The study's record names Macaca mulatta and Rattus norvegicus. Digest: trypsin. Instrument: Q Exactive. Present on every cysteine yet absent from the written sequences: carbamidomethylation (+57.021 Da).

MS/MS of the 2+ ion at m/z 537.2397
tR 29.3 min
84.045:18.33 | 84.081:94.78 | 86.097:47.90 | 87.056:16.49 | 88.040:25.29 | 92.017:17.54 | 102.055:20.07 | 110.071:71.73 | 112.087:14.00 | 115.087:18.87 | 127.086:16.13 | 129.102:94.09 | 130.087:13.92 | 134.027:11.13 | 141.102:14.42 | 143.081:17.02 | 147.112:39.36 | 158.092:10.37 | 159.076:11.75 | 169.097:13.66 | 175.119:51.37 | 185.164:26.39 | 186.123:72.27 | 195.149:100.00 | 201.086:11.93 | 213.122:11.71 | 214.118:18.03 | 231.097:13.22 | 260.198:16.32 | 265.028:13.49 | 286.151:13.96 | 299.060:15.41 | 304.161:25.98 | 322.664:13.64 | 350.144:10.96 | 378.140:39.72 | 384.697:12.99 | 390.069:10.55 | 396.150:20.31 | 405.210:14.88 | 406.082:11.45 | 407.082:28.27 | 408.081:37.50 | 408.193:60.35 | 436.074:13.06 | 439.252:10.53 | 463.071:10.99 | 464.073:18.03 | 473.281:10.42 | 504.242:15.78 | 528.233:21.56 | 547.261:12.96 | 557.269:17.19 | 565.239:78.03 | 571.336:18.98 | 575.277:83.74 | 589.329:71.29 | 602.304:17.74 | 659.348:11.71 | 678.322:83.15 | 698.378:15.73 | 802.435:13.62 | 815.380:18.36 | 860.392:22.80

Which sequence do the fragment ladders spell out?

Taking the precursor at m/z 537.2397 with its charge of 2+, we get a neutral mass of 1072.465 Da.

Starting from water plus a proton (19.018), the y series reads from the C-terminus:
y1 175.119: +156.101 = R
y2 304.161: +129.042 = perhaps E
y3 405.210: +101.049 = T
y4 565.239: +160.029 = C(+57.02)
y5 678.322: +113.083 = L/I
y6 815.380: +137.058 = H
MH+ - last y ion: 258.09 = perhaps E + E

Putting the steps together: [258.09 Da]HLCT[129.042 Da]R. This is not a full sequence. L = Leu or Ile.

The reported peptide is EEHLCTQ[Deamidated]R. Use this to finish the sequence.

The gap of 258.09 is EE, calculated 258.085.
The gap of 129.042 is Q[Deamidated], calculated 129.043.
The whole peptide comes to 1072.461 Da, against 1072.465 measured.

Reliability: 0.98
Identified fragments: 678.322 [y5+], 565.239 [y4+], 110.071 [imm H], 408.193 [y6++], 175.119 [y1+], 86.097 [imm L/I], 378.140 [b3-H2O+], 304.161 [y2+], 528.233 [p-H2O++], 396.150 [b3+], 102.055 [a1+], 815.380 [y6+], 84.045 [imm E-H2O], 405.210 [y3+], 112.087 [imm R-NH3], 286.151 [y2-H2O+], 231.097 [a2+], 158.092 [y1-NH3+]